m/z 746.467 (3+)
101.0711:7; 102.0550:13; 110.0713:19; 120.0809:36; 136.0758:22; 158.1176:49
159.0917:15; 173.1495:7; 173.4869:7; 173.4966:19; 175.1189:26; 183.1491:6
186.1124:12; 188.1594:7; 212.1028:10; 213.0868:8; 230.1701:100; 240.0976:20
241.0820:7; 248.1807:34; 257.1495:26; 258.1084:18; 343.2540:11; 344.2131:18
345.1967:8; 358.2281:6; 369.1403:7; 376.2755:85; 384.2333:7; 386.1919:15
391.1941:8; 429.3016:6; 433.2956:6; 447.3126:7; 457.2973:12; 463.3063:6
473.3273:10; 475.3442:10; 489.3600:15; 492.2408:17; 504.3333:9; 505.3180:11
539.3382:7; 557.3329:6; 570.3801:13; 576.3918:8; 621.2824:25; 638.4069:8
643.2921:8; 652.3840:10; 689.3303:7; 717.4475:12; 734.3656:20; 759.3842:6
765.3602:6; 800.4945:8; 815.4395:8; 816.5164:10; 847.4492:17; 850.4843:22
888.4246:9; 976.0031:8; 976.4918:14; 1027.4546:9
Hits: {"[+229.1629]-NILFVITK[+229.1629]PDVYK[+229.1629]": "99%"}
Mods: a TMT 6/10/11-plex tag on the N-terminus, a TMT 6/10/11-plex tag on K8 and a TMT 6/10/11-plex tag on K13
Chemical formula: C99[13C]12H180N19[15N]3O25
Monoisotopic mass: 2236.3804 Da
Measured neutral mass: 2236.379 Da
Matched peaks:
101.0711:7 "unknown"; 102.0550:13 "unknown"; 110.0713:19 "unknown"; 120.0809:36 "imm F"; 136.0758:22 "imm Y"; 158.1176:49 "unknown"
159.0917:15 "unknown"; 173.1495:7 "unknown"; 173.4869:7 "unknown"; 173.4966:19 "unknown"; 175.1189:26 "unknown"; 183.1491:6 "unknown"
186.1124:12 "unknown"; 188.1594:7 "unknown"; 212.1028:10 "unknown"; 213.0868:8 "unknown"; 230.1701:100 "cleaved tag"; 240.0976:20 "unknown"
241.0820:7 "unknown"; 248.1807:34 "unknown"; 257.1495:26 "unknown"; 258.1084:18 "unknown"; 343.2540:11 "unknown"; 344.2131:18 "b1"
345.1967:8 "unknown"; 358.2281:6 "unknown"; 369.1403:7 "unknown"; 376.2755:85 "y1"; 384.2333:7 "unknown"; 386.1919:15 "unknown"
391.1941:8 "unknown"; 429.3016:6 "a2"; 433.2956:6 "unknown"; 447.3126:7 "unknown"; 457.2973:12 "b2"; 463.3063:6 "unknown"
473.3273:10 "unknown"; 475.3442:10 "unknown"; 489.3600:15 "unknown"; 492.2408:17 "unknown"; 504.3333:9 "unknown"; 505.3180:11 "unknown"
539.3382:7 "y2"; 557.3329:6 "unknown"; 570.3801:13 "b3"; 576.3918:8 "unknown"; 621.2824:25 "unknown"; 638.4069:8 "y3"
643.2921:8 "unknown"; 652.3840:10 "unknown"; 689.3303:7 "unknown"; 717.4475:12 "b4"; 734.3656:20 "unknown"; 759.3842:6 "unknown"
765.3602:6 "unknown"; 800.4945:8 "b10++"; 815.4395:8 "unknown"; 816.5164:10 "b5"; 847.4492:17 "unknown"; 850.4843:22 "y5"
888.4246:9 "unknown"; 976.0031:8 "unknown"; 976.4918:14 "unknown"; 1027.4546:9 "unknown"

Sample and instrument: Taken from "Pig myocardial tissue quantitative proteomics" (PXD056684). Sample from Sus scrofa domesticus. Myocardial proteins were digested with trypsin on 30K filters and labelled with TMT10plex. Peptides were separated on a 50 cm C18 nano-column with a 300 min gradient and analysed on an Orbitrap Fusion by DDA with HCD fragmentation. Conditions of this sample: strain: Large White; material: myocardial tissue. Proteins were digested with trypsin. Instrument used: Orbitrap Fusion. Fragmentation used: HCD.